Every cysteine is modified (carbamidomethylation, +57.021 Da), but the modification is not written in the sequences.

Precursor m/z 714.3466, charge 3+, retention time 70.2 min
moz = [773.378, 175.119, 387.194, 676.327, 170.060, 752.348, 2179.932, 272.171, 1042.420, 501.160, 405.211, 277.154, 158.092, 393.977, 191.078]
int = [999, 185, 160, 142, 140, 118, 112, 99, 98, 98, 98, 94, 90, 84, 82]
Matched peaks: 773.378 = y7; 175.119 = y1; 387.194 = y7++; 676.327 = y6; 405.211 = y3; 277.154 = b2; 158.092 = y1-NH3
Putative peptide: YLVLQMDENYVPAAEETR
Est. probability: 90%
Monoisotopic mass: 2140.0147 Da | Protein's organism: Aspergillus brasiliensis | Observed mass: 2140.018 Da | Residues whose order the peaks leave open: Y1-L2, V3-V11, A13-E15, E16-T17

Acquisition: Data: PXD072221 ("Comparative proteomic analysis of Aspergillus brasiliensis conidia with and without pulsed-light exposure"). Organism of origin: Aspergillus brasiliensis CBS 101740. Sample details: strain: CBS 101740; material: conidia; treatment: untreated control; dose: 0 J/cm2. The protease used was trypsin. Instrument: Q Exactive HF.